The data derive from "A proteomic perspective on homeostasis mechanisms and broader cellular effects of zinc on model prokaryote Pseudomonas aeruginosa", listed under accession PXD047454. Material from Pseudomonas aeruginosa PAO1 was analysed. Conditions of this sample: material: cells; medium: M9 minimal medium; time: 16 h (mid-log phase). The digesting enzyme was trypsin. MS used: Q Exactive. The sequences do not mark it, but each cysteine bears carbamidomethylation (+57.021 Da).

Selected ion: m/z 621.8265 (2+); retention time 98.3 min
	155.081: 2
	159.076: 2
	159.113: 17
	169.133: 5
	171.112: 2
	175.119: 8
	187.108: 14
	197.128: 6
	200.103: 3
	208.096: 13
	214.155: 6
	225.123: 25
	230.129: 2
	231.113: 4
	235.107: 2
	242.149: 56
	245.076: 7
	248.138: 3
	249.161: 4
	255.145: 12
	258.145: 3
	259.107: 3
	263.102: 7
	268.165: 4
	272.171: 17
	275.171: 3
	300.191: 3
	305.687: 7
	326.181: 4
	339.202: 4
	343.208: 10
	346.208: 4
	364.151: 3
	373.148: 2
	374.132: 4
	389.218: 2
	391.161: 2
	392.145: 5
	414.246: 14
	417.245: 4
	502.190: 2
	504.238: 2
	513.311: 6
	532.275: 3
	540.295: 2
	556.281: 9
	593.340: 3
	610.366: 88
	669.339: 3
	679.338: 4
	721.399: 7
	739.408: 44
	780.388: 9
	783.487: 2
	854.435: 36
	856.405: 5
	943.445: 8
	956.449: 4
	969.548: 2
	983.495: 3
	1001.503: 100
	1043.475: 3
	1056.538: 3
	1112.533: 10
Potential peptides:
* LQFDEPVAAPR	0.99
PTMs: none
Formula: C56H87N15O17
Precursor error: -1.6 ppm
Explained intensity: 78%
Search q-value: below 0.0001
Protein match: Fimbrial assembly protein PilQ (pilQ, P34750)
Protein positions: 43-53
Measured neutral mass: 1241.638 Da
Stretches of unproven order: L1-Q2
Assigned peaks:
| m/z | ion |
|---|---|
| 175.119 | y1 |
| 272.171 | y2 |
| 343.208 | y3 |
| 414.246 | y4 |
| 513.311 | y5 |
| 610.366 | y6 |
| 305.687 | y6++ |
| 739.408 | y7 |
| 854.435 | y8 |
| 1001.503 | y9 |
| 242.149 | b2 |
| 389.218 | b3 |
| 255.145 | y2-NH3 |
| 326.181 | y3-NH3 |
| 593.340 | y6-NH3 |
| 721.399 | y7-H2O |
| 983.495 | y9-H2O |
| 1112.533 | y10-NH3 |
| 556.281 | y10-H2O++ |
| 225.123 | b2-NH3 |
| 214.155 | a2 |
| 169.133 | int. PV-CO |
| 171.112 | int. VA |
| 197.128 | int. PV |
| 235.107 | int. FD-CO |
| 245.076 | int. DE |
| 263.102 | int. FD |
| 268.165 | int. PVA |
| 339.202 | int. PVAA |
| 374.132 | int. FDE-H2O |
| 391.161 | int. QFD |
| 392.145 | int. FDE |